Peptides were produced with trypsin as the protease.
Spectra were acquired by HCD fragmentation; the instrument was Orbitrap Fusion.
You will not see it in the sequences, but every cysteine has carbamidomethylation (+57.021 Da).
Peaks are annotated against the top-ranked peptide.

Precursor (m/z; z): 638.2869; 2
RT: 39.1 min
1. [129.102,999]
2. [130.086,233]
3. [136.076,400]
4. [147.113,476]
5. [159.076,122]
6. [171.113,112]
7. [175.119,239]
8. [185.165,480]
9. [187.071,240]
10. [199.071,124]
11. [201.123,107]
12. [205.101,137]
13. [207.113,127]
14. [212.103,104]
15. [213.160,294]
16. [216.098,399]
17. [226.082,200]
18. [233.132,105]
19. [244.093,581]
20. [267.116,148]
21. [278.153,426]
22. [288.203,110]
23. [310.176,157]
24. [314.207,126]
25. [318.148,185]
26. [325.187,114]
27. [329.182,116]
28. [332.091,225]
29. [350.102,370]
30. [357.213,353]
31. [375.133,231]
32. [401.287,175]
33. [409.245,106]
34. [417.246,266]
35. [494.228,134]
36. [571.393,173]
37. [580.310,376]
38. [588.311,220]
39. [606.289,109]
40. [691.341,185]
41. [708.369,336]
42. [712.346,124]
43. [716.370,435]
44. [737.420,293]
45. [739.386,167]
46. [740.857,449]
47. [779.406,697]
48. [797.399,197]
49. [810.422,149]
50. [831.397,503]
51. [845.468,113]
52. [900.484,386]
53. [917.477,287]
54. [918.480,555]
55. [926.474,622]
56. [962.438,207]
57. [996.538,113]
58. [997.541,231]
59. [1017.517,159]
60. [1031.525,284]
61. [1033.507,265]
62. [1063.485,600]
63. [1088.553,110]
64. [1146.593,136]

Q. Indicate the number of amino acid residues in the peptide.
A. It has 12 residues.

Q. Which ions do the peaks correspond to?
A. y1 +K = 147.113 | y5 = 417.246 | y6 +Y = 580.310 | y7 +Q = 708.369 | y8 +A = 779.406 | y9 +F = 926.474 | b3 +DSM[+15.9949] = 350.102 | y1-18 = 129.102 | y1-17 = 130.086 | y7-17 = 691.341 | b3-18 = 332.091 | parent-64^2 = 606.289 | Y immonium = 136.076

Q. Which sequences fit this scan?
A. DSM[+15.9949]FAQYGGGVK [99%]
Likely interfering peptide: KLDPNIVTDMK, 2+, precursor 637.34. Ions: y2 = 278.153 | b3 = 357.213 | y4 = 494.228 | y8 = 917.477 | b9 = 996.538